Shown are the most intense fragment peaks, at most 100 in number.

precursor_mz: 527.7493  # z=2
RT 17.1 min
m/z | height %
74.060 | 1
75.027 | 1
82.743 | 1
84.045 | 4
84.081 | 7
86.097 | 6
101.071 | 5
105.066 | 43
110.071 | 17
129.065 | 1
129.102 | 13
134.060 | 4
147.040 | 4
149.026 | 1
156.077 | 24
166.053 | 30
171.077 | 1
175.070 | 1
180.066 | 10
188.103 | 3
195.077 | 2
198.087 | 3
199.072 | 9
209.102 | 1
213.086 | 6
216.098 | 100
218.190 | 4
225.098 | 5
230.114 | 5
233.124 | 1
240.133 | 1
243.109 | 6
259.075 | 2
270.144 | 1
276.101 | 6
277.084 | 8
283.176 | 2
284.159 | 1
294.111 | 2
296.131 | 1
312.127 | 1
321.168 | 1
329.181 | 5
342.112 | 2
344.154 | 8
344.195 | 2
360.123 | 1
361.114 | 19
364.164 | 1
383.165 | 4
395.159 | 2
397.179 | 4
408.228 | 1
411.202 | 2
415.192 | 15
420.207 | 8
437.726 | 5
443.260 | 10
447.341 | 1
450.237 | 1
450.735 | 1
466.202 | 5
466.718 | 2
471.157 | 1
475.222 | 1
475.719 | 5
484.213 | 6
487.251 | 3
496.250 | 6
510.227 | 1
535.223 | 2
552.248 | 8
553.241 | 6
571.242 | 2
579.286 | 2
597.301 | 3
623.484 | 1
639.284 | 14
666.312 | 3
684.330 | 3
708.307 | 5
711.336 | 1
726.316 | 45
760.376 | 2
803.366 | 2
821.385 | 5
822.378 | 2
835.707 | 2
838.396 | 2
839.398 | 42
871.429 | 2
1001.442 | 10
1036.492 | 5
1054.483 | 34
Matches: {"SQISSHATSH": 0.99}
Mass error: +0.1 ppm
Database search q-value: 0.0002
Organism: Homo sapiens
Measured neutral mass: 1053.484 Da
Residues the ladder does not order: S1-Q2
Peaks accounted for: 216.098 -> b2, 726.316 -> y7, 839.398 -> y8, 1054.483 -> p, 156.077 -> y1, 110.071 -> immonium H, 415.192 -> y4, 639.284 -> y6, 199.072 -> b2-NH3, 344.154 -> y3, 552.248 -> y5, 420.207 -> y8(2+), 243.109 -> y2, 86.097 -> immonium L/I, 225.098 -> y2-H2O, 475.719 -> y9-NH3(2+), 329.181 -> b3, 708.307 -> y7-H2O, 101.071 -> immonium Q, 821.385 -> y8-H2O, 383.165 -> int. SSHA, 397.179 -> y4-H2O, 84.045 -> immonium Q-NH3, 188.103 -> a2, 198.087 -> b2-H2O, 411.202 -> y8-H2O(2+), 711.336 -> b7, 312.127 -> int. SSH, 209.102 -> int. HA, 475.222 -> y9-H2O(2+), 74.060 -> immonium T, 175.070 -> int. SS

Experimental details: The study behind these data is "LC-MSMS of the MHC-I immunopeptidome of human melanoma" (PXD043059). Derived from Homo sapiens. Experimental condition: extract: MHC class I immunoprecipitated peptides. The peptides under study were measured in the absence of a protease digestion step. For these measurements the instrument was orbitrap.